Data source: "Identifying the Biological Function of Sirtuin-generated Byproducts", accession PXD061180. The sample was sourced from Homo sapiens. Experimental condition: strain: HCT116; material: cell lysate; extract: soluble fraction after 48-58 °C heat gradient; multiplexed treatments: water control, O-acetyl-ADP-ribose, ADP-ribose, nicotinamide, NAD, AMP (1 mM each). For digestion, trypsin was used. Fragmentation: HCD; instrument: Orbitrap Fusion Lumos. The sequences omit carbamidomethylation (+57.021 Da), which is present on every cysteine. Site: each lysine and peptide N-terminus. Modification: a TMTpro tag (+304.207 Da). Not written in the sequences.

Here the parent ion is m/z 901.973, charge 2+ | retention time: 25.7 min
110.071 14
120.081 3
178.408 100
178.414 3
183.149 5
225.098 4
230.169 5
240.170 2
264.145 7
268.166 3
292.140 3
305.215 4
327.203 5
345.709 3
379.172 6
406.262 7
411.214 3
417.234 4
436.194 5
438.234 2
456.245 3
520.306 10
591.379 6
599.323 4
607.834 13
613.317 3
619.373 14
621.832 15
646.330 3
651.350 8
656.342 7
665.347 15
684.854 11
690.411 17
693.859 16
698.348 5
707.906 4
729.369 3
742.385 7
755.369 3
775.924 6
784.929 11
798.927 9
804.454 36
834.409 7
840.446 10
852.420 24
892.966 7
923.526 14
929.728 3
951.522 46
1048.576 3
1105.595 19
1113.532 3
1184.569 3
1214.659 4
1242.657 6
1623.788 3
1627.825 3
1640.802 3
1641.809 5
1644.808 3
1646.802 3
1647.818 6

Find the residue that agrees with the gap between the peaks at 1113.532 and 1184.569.
The two peaks differ by 71.037; this matches alanine (A), residue mass 71.037.

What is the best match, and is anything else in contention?
TNVANFPGHSGPITS (confident, 99%)

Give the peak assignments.
ion	m/z
y(4)	417.23
y(7)	698.35
y(8)	755.37
y(9)	852.42
y(11)	1113.53
y(12)	1184.57
b(1)	406.26
b(2)	520.31
b(3)	619.37
b(4)	690.41
b(5)	804.45
b(6)	951.52
b(7)	1048.58
b(8)	1105.60
b(9)	1242.66
b(9)²⁺	621.83
b(10)²⁺	665.35
b(11)²⁺	693.86
b(12)²⁺	742.39
b(13)²⁺	798.93
y(5)-H2O	456.25
y(9)-H2O	834.41
b(9)-NH3²⁺	613.32
b(10)-H2O²⁺	656.34
b(11)-H2O²⁺	684.85
b(14)-H2O²⁺	840.45
a(3)	591.38
a(6)	923.53
a(9)	1214.66
prec-H2O²⁺	892.97
int. HS	225.10
int. GPI	268.17
int. PGH	292.14
int. PGHS	379.17
int. PGHSG	436.19
Imm-H	110.07
Imm-F	120.08
whole tag	305.22

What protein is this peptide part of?
Pre-mRNA-processing factor 19 (PRPF19, Q9UMS4), residues 383 to 397.